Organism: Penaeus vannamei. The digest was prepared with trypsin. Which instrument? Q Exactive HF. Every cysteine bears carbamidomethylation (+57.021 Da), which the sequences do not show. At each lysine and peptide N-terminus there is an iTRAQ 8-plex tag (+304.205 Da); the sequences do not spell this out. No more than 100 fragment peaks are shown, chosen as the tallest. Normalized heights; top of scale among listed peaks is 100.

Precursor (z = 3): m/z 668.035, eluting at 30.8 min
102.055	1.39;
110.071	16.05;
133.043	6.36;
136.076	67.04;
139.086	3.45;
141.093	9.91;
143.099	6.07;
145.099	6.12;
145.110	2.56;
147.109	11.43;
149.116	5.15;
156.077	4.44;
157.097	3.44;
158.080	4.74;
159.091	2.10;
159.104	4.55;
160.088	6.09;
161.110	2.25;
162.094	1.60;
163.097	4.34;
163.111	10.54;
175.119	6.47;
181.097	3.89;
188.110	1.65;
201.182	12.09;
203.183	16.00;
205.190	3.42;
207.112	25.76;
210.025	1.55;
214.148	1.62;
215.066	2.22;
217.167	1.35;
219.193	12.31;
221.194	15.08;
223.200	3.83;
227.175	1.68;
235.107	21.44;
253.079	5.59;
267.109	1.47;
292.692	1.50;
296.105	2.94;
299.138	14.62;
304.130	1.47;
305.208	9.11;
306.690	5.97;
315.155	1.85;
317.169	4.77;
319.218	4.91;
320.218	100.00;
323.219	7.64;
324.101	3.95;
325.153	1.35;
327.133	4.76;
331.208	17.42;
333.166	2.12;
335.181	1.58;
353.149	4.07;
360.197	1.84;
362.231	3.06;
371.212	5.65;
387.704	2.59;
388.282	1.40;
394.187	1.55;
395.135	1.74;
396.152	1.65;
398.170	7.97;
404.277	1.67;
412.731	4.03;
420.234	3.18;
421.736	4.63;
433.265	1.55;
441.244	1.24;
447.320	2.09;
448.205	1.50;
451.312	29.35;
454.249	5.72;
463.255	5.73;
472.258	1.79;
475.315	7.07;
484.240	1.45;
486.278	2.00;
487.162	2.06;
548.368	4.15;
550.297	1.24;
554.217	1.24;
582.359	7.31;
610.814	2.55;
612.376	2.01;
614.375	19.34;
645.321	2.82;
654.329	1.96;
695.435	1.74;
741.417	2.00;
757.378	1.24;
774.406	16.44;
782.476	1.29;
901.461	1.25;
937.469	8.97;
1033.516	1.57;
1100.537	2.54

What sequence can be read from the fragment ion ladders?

Precursor m/z 668.035 at 3+ works out to 2001.083 Da neutral mass.

y-ion ladder, read starting at the C-terminus, from H2O plus a proton (19.018):
y1 451.312: +432.294 = K(+304.21)
y2 582.359: +131.047 = M
y3 695.435: +113.076 = L/I
y4 782.476: +87.041 = S
Taking the last y ion from MH+ leaves 1219.61 = residues left unassigned

In the b series, reading runs from the N-terminus and begins at a proton (1.007):
b1 362.231: +361.224 = G with the terminal +304.21
b2 475.315: +113.084 = L/I
b3 612.376: +137.061 = H
b4 741.417: +129.041 = E

The complement of y 782.476 lies 479.20 from b 741.417: residues left unassigned

Sequence with mass gaps: GLHE(479.20 Da)SLMK. Read L as L or I.

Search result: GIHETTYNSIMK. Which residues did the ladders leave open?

479.20: TTYN, 479.202 by calculation
Calculated mass 2001.081 Da; observed 2001.083 Da.

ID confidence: confident, 99%
Marked peaks: {"imm(E)": 102.06, "imm(H)": 110.07, "imm(Y)": 136.08, "b3++": 306.69, "b1+": 362.23, "b4++": 371.21, "b5-H2O++": 412.73, "b5++": 421.74, "a2+": 447.32, "y1+": 451.31, "b6-H2O++": 463.26, "b6++": 472.26, "b2+": 475.32, "y2+": 582.36, "b8++": 610.81, "b3+": 612.38, "b9-H2O++": 645.32, "b9++": 654.33, "y3+": 695.44, "b4+": 741.42, "y4+": 782.48}